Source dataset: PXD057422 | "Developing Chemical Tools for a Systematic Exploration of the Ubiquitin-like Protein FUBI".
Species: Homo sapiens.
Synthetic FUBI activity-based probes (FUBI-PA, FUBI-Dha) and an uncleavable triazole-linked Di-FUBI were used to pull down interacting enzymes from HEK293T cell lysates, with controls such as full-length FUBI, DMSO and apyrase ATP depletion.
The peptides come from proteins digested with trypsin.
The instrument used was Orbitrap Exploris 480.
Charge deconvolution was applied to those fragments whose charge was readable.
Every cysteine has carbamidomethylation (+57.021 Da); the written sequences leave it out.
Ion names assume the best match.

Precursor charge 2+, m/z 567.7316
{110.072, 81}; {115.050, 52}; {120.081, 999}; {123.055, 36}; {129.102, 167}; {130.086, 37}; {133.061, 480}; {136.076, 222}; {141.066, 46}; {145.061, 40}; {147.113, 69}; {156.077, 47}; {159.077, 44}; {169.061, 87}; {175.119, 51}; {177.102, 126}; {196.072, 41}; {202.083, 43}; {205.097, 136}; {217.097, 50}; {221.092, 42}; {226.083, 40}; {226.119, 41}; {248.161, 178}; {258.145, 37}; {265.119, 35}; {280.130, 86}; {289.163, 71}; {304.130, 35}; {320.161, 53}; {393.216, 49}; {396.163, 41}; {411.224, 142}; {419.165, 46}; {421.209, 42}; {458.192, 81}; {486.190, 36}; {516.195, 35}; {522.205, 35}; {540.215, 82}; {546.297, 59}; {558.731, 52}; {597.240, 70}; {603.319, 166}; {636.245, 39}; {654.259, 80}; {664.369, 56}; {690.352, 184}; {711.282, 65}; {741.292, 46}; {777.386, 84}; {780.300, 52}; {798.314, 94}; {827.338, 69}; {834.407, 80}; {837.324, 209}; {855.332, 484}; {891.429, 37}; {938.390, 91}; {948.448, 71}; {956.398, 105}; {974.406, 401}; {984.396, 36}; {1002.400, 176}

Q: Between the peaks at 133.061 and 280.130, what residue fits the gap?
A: Difference 147.069, in line with phenylalanine (F) (residue mass 147.068).

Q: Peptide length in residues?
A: The peptide has 15 residues.

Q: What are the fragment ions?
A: y2 (133.061) | y3 (280.130) | b2 (115.050) | b3 (202.083) | b7 (540.215) | b8 (597.240) | b9 (654.259) | b10 (711.282) | b11 (798.314) | b12 (855.332) | b13 (1002.400) | y12-H2O 2+ (458.192) | b7-H2O (522.205) | b9-H2O (636.245) | b11-H2O (780.300) | b12-H2O (837.324) | b12-H2O 2+ (419.165) | b13-H2O (984.396) | a12 (827.338) | a13 (974.406) | p-H2O 2+ (558.731) | int GS (145.061) | int GF-CO (177.102) | int GF (205.097) | immonium H (110.072) | immonium F (120.081)

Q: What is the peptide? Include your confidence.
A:
  GGSGGSHGGGSGFGG	99%

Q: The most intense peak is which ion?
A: The ion immonium F accounts for m/z 120.081: the immonium ion of phenylalanine.

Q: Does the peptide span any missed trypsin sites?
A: Zero.

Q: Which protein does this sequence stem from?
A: Keratin, type I cytoskeletal 9 (KRT9, P35527), residues 580 to 594.